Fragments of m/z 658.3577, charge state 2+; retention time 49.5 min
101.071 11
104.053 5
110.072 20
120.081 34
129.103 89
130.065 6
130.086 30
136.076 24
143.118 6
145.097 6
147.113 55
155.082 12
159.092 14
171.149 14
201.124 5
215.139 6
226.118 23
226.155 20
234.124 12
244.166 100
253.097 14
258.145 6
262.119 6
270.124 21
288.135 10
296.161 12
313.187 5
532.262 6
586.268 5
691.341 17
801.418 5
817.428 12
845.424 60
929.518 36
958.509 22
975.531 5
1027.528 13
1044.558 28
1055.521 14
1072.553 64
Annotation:
147.113 → y1 +K
244.166 → y2 +P
262.119 → b2 +NF
532.262 → b4 +NR
845.424 → b7 +ALE
958.509 → b8 +L
1072.553 → b9 +N
129.103 → y1-H2O
130.086 → y1-NH3
226.155 → y2-H2O
586.268 → b5-NH3
1055.521 → b9-NH3
234.124 → a2
817.428 → a7
1044.558 → a9
120.081 → imm(F)
Suggested sequence: NFNRALELNPK (prob. 99%)
Mods: none
Theoretical neutral mass: 1314.7044 Da
Matched intensity: 65%
Cleavages seen: 6 of 10
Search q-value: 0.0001
Protein's organism: Mus musculus
Neutral mass: 1314.701 Da

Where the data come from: The sample was taken from Mus musculus. Protein digestion was performed with trypsin. For these spectra the fragmentation method was HCD.